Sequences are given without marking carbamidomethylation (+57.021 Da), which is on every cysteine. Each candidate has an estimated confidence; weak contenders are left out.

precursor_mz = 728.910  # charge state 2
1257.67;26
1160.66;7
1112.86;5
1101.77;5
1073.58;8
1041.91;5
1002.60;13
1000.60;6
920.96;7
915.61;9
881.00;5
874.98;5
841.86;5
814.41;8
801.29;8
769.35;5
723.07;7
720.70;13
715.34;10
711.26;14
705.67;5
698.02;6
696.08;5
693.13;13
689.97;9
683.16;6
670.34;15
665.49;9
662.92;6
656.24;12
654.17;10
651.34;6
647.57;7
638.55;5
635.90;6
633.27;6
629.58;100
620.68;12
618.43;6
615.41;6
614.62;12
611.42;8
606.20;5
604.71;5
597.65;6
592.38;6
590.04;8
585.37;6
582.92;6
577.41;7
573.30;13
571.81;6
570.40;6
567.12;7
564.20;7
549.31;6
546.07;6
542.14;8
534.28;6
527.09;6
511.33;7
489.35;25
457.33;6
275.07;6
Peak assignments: 457.33 [y5]; 585.37 [y6 +K]; 656.24 [y7 +A]; 814.41 [y9 +SA]; 915.61 [y10 +T]; 1002.60 [y11 +S]; 1073.58 [y12 +A]; 1160.66 [y13 +S]; 1257.67 [y14 +P]; 629.58 [y14²⁺]; 542.14 [b6]; 801.29 [b9 +TSA]; 1000.60 [b11 +AK]; 620.68 [b14²⁺ or y14-H2O²⁺]; 720.70 [prec-NH3²⁺]
Proposed sequence: AKPSASTSAAKPAAAK
P(correct): 0.99
Mods: none | Formula: C62H109N19O21 | Intensity explained: 40% | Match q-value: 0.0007 | Species: Pogona vitticeps | Order not shown by the fragments: A1-K2, S8-A9, P12-K16

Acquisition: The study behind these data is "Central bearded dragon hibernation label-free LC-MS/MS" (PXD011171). The sample is from Pogona vitticeps. Tissue homogenized in RIPA buffer with protease inhibitors, trypsin digestion, nanoLC C18 60 min gradient, Orbitrap Fusion Lumos positive DDA, HCD with ion-trap MS2, label-free quantification, Mascot search. For digestion, trypsin was used. Spectra from Orbitrap Fusion Lumos. The fragment scans are low resolution (about ±0.5 m/z).